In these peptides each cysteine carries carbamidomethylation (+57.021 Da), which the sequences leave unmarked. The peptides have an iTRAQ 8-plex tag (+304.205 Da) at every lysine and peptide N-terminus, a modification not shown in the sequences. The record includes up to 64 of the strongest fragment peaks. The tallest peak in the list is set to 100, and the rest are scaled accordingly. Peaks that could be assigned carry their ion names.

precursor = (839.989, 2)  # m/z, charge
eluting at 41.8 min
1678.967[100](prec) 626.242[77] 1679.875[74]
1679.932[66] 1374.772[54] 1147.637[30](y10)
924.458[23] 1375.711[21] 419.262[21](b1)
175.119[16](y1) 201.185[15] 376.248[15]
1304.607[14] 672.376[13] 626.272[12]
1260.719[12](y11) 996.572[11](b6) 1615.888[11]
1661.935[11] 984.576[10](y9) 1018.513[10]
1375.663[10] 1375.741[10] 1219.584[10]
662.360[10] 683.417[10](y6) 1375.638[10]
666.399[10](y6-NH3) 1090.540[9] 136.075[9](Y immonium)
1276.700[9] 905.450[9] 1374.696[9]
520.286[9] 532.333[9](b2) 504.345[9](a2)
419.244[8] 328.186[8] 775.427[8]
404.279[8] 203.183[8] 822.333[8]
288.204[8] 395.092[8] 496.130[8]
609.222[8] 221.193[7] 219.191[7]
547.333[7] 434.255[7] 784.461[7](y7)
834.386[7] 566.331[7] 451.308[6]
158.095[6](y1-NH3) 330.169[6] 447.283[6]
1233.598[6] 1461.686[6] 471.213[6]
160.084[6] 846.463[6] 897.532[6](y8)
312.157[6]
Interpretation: NIYSLTPLLGQR (0.99)
PTMs: only the fixed ones
Theoretical neutral mass: 1677.9721 Da
Explained intensity: 28%
Bond coverage: 7 of 11
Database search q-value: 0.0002
Organism: Mus musculus
Order not fixed by the main ion series: P7-Q11

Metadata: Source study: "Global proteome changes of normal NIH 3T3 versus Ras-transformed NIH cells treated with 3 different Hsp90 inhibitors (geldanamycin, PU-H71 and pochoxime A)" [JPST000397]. The sample derives from Mus musculus. Sample conditions: material: cultured fibroblast cells; time: 24 h treatment; medium: DMEM with 10% fetal bovine serum; mixed in run: normal NIH-3T3 and Ras-transformed NIH-3T3 cells treated with vehicle (DMSO), geldanamycin, PU-H71 or pochoxime A. Proteolytic enzyme: trypsin. Note that the instrument was TripleTOF 5600.